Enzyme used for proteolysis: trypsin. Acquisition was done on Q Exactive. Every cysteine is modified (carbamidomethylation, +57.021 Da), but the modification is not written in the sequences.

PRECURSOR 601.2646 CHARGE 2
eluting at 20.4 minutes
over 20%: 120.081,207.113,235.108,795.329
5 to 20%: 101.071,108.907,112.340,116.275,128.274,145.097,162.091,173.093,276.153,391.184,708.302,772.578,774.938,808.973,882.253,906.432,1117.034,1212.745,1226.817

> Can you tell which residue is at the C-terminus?
K = lysine.

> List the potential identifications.
SFTASTSEDEK - 99%

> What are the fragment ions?
imm. F 120.08 | internal TA-CO 145.10 | internal TA 173.09 | a2 207.11 | b2 235.11 | y2 276.15 | y3 391.18 | y6 708.30 | y7 795.33

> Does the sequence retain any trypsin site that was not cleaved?
The peptide contains none.

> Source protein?
prolyl oligopeptidase (TPE_0822, S5ZYW0, Treponema pedis), residues 227 to 237.

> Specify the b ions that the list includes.
b2.

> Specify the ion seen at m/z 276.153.
That's y2 at m/z 276.153, in other words the last 2 residues (EK), charge 1+.